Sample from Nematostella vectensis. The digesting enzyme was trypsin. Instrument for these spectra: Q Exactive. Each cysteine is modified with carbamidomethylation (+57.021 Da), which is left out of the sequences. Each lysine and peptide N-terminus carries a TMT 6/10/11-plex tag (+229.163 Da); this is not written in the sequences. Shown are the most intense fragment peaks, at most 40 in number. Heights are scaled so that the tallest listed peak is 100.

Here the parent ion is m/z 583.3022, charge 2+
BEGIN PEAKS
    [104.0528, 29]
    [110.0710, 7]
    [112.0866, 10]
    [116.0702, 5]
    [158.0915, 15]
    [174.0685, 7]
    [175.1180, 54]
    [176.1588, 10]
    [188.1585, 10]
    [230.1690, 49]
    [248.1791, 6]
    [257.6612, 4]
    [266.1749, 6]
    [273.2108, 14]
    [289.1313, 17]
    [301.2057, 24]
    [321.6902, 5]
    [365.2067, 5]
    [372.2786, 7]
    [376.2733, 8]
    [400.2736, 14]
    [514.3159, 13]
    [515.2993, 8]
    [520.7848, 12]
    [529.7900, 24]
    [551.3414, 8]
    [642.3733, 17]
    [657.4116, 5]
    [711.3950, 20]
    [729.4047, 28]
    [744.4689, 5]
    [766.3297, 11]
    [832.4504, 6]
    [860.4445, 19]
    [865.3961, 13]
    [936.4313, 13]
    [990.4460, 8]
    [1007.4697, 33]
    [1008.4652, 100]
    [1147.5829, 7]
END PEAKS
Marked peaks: {"imm(M)": 104.0528, "imm(R-NH3)": 112.0866, "y1-NH3": 158.0915, "y1": 175.1180, "whole tag": 230.1690, "a1": 273.2108, "y2-NH3": 289.1313, "b1": 301.2057, "a2": 372.2786, "b2": 400.2736, "b3": 514.3159, "b4": 642.3733, "b5-H2O": 711.3950, "b5": 729.4047, "y6": 766.3297, "a6": 832.4504, "b6": 860.4445, "y7": 865.3961}
Peptide candidates:
  AVNQSMMR [99%]
PTMs: only the fixed ones
Formula: C44[13C]4H85N14[15N]O14S2
Calculated mass: 1164.5946 Da
Precursor error: -4.1 ppm
Share of listed intensity explained: 55%
Protein match: Protein VAC14 homolog (NEMVEDRAFT_v1g175927, A7T069)
Residues: 322-329
Species: Nematostella vectensis
Measured neutral mass: 1164.590 Da